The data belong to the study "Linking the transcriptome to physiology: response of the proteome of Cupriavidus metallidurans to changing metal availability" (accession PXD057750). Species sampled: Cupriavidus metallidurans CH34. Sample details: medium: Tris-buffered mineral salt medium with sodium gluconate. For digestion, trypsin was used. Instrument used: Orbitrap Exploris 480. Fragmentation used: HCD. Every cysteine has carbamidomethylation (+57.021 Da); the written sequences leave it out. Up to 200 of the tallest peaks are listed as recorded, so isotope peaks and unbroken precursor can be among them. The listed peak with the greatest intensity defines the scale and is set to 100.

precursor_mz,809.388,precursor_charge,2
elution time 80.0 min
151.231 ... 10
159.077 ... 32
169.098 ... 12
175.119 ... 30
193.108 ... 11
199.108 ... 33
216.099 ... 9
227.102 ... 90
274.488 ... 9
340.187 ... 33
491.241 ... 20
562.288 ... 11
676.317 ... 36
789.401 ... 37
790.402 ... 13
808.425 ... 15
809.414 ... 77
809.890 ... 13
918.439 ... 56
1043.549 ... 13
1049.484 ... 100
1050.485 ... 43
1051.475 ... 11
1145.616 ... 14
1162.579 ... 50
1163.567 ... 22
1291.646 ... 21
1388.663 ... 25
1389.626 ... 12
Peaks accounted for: y1 +R 175.119, y4 +GVC 491.241, y6 +NA 676.317, y7 +I 789.401, y8 +E 918.439, y9 +M 1049.484, y10 +I 1162.579, y12 +PE 1388.663, b2 +TG 159.077, internal-AP 169.098, internal-PE-CO 199.108, internal-PE 227.102, internal-PEI 340.187, y7 iso1 790.402, y9 iso1 1050.485
Proposed peptides:
1. TGAPEIMEINAGVCR: 99%
PTMs: only the fixed ones
Molecular formula: C66H112N20O23S2
Calculated monoisotopic mass: 1616.7651 Da
Cleavages seen: 9 of 14
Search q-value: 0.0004
Protein match: Pyrimidine/purine nucleoside phosphorylase (ppnP, Q1LJA2)
Protein positions: 48-62
Order not fixed by the main ion series: T1-G2, P4-E5, N10-A11, G12-C14